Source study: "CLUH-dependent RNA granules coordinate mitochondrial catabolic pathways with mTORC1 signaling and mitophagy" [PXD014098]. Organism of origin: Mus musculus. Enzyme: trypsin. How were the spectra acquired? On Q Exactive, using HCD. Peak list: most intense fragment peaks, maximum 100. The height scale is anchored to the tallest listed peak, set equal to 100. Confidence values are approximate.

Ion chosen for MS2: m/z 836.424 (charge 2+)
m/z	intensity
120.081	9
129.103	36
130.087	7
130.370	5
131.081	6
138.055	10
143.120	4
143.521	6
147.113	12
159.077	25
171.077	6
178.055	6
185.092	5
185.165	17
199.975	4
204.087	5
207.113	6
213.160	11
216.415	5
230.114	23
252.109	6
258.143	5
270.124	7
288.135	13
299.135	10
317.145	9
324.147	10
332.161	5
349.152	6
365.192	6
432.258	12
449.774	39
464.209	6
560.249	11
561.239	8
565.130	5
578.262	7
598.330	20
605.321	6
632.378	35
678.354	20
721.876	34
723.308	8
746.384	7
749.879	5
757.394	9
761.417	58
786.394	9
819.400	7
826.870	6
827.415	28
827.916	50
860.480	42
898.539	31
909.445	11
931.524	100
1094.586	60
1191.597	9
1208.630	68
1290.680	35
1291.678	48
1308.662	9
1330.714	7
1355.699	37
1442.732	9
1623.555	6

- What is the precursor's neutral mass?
  Computed: 1670.833 Da. Method: (m/z − 1.00728) × 2.

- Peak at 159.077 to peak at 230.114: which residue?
  Peak-to-peak difference 71.037; matches alanine (A), residue mass 71.037.

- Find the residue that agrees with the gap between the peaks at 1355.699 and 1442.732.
  Subtraction gives 87.033, which matches the residue mass of serine (S) (87.032).

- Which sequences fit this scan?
  TGASFNYAVESIREK (very high)

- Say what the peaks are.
  147.113 is y_1; 432.258 is y_3; 632.378 is y_5; 761.417 is y_6; 860.480 is y_7; 931.524 is y_8; 1094.586 is y_9; 1208.630 is y_10; 1355.699 is y_11; 678.354 is y_11^2; 1442.732 is y_12; 721.876 is y_12^2; 757.394 is y_13^2; 159.077 is b_2; 230.114 is b_3; 317.145 is b_4; 578.262 is b_6; 129.103 is y_1-H2O; 130.087 is y_1-NH3; 258.143 is y_2-H2O; 1191.597 is y_10-NH3; 299.135 is b_4-H2O; 560.249 is b_6-H2O; 561.239 is b_6-NH3; 723.308 is b_7-H2O; 131.081 is a_2; 827.415 is precursor-H2O^2; 827.916 is precursor-NH3^2; 349.152 is int. SFN; 120.081 is imm. F

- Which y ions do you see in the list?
  y1, y3, y5, y6, y7, y8, y9, y10, y11, y12 and y13.

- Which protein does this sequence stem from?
  Ribosome-releasing factor 2, mitochondrial (Gfm2, Q8R2Q4), residues 200 to 214.